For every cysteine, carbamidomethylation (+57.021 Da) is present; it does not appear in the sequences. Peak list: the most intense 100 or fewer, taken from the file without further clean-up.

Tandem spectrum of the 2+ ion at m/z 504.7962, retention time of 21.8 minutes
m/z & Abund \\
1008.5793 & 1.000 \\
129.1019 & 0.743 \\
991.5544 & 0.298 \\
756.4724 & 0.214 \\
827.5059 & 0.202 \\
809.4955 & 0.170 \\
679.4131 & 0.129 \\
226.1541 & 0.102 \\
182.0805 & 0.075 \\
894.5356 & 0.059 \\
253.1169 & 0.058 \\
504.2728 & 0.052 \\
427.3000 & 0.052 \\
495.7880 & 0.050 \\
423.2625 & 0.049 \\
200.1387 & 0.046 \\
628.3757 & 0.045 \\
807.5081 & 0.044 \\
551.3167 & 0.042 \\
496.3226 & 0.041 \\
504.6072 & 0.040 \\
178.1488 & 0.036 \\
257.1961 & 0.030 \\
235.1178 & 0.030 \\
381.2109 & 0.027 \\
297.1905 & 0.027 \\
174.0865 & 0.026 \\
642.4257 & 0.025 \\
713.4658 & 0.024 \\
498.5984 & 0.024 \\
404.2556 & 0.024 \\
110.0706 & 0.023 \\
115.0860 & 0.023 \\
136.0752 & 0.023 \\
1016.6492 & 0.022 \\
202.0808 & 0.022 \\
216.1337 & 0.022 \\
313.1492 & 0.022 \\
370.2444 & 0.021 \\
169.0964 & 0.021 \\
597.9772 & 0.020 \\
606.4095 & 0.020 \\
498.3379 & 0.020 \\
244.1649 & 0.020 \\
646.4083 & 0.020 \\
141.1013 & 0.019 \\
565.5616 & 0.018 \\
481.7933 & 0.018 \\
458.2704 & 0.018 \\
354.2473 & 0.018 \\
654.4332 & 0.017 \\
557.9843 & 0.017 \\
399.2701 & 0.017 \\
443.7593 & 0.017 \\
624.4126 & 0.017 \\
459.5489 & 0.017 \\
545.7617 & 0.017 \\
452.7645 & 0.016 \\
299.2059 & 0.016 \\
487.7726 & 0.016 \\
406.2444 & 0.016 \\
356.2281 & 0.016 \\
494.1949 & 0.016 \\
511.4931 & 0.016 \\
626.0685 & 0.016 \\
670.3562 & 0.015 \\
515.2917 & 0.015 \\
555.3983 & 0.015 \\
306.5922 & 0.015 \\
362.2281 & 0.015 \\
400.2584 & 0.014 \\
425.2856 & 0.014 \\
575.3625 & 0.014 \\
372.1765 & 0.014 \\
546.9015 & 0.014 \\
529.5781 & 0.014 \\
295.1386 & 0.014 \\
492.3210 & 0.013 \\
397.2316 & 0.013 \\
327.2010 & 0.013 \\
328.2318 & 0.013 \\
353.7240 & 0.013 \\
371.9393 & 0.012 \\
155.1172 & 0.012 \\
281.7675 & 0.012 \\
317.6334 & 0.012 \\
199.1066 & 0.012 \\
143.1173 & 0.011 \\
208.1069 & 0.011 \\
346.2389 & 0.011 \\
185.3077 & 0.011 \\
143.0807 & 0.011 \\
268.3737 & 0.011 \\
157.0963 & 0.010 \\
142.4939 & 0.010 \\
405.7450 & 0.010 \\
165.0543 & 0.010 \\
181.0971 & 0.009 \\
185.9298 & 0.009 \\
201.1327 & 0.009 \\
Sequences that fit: {"NSKKGLKAY": "99%"}
Elemental formula: C45H77N13O13 | Calculated mass: 1007.5764 Da | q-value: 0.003 | Protein match: Myomegalin (PDE4DIP, Q5VU43) | Residues: 2022-2030
Peak assignments: imm Y = 136.0752; a2 = 174.0865; y1 = 182.0805; b2 = 202.0808; y2 = 253.1169; internal KGL = 299.2059; b3-NH3 = 313.1492; internal GLKA = 370.2444; y3 = 381.2109; y7^2 = 404.2556; b8-NH3^2 = 405.7450; internal KKGL = 427.3000; b4 = 458.2704; p-H2O^2 = 495.7880; b5 = 515.2917; y5 = 551.3167; b6 = 628.3757; y6 = 679.4131; b7 = 756.4724; y7 = 807.5081; b8-H2O = 809.4955; b8 = 827.5059; y8 = 894.5356; p = 1008.5793

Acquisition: Recorded for this sample: organism: Homo sapiens infected with Mycobacterium bovis BCG; strain: THP-1; material: macrophage-like cells (PMA-differentiated); treatment: infection with BCG-GFP; extract: HLA class I-bound peptides (W6/32 immunoprecipitation); fraction: pooled even HPLC fractions. The experiment did not involve protease digestion of the sample. The experiment used Orbitrap Fusion Lumos as its mass spectrometer.